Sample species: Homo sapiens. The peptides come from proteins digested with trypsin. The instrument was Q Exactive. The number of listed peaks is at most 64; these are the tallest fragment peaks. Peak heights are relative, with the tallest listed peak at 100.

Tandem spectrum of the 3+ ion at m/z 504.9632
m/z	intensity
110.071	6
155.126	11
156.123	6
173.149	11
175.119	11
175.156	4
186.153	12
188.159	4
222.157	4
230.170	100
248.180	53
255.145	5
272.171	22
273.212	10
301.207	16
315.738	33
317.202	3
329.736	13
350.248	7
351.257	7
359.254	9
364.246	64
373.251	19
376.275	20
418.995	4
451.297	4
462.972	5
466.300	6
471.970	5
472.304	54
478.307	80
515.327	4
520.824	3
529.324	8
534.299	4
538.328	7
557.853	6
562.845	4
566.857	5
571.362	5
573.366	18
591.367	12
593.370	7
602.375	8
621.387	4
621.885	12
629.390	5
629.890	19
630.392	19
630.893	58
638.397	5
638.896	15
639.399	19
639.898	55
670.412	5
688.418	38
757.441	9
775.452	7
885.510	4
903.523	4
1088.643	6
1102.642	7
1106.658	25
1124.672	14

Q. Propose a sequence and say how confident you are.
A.
1. [TMT6plex]-AK[TMT6plex]S[Phospho]PSQK[TMT6plex] (very high, 99%)

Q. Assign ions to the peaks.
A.
mz,ion
230.170,cleaved tag
364.246,b3-H3PO4^2+
472.304,p-H3PO4^3+
688.418,y4
376.275,y1
301.207,b1
329.736,b2^2+
591.367,y3
273.212,a1
757.441,y5-H3PO4
557.853,y6-H3PO4^2+
670.412,y4-H2O